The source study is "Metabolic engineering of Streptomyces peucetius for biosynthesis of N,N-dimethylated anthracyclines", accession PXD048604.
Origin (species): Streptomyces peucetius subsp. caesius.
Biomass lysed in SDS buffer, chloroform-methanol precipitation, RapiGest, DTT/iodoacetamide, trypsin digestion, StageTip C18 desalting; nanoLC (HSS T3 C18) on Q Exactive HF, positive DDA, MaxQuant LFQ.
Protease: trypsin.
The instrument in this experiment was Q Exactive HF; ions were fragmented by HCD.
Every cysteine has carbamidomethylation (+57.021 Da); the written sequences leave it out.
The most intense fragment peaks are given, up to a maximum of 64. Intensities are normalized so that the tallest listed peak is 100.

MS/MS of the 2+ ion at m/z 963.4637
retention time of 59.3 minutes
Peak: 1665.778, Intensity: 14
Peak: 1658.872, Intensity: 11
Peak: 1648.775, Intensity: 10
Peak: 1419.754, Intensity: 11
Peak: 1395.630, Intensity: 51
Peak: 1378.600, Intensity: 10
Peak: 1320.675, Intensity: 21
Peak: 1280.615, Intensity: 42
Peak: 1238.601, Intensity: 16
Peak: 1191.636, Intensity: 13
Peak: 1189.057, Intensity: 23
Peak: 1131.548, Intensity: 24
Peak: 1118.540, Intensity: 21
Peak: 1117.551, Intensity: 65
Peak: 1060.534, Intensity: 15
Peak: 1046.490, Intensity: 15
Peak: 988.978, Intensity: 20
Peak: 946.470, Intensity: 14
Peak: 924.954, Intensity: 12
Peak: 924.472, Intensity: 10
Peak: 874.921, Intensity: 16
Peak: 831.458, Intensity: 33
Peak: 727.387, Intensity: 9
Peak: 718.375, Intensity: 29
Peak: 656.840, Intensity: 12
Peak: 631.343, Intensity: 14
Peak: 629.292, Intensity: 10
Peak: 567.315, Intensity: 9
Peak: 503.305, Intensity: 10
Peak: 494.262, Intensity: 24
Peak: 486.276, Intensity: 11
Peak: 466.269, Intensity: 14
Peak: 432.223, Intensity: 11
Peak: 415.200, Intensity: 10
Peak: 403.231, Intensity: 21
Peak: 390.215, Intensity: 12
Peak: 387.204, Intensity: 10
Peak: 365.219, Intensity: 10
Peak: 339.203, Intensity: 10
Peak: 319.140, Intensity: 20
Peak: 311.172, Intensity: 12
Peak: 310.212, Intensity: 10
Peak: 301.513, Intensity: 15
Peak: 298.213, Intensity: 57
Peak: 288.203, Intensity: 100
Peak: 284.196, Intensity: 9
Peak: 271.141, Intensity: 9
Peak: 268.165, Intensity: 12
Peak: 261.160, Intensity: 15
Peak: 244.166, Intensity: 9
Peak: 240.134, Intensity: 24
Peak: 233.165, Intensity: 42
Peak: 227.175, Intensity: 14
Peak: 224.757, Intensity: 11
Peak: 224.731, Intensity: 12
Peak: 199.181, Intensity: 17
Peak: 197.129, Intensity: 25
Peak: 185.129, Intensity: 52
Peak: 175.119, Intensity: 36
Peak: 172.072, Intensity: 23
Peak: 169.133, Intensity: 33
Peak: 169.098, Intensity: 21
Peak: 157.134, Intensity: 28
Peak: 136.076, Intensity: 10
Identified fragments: 136.076 immonium Y, 172.072 int(GN), 175.119 y1, 233.165 a2, 261.160 b2, 271.141 int(GNV), 288.203 y2, 319.140 int(FGN), 403.231 y3, 415.200 b4-NH3, 432.223 b4, 629.292 b6-NH3, 631.343 y5, 718.375 y6, 831.458 y7, 1060.534 y9, 1117.551 y10, 1280.615 y11, 1395.630 y12, 1665.778 y15
Putative peptide: LFGNVDYGNDLSLDDLR, almost certain
Formula: C84H128N22O30 | Explained intensity: 43% | Bond coverage: 12 of 16 | Protein: ferredoxin--NADP(+) reductase (OGH68_11430, A0ABY6I740) | Residues: 79-95 | Organism: Streptomyces peucetius | Precursor neutral mass: 1924.913 Da | Stretches of unproven order: L1-F2, G3-N4, N9-D10, L13-D14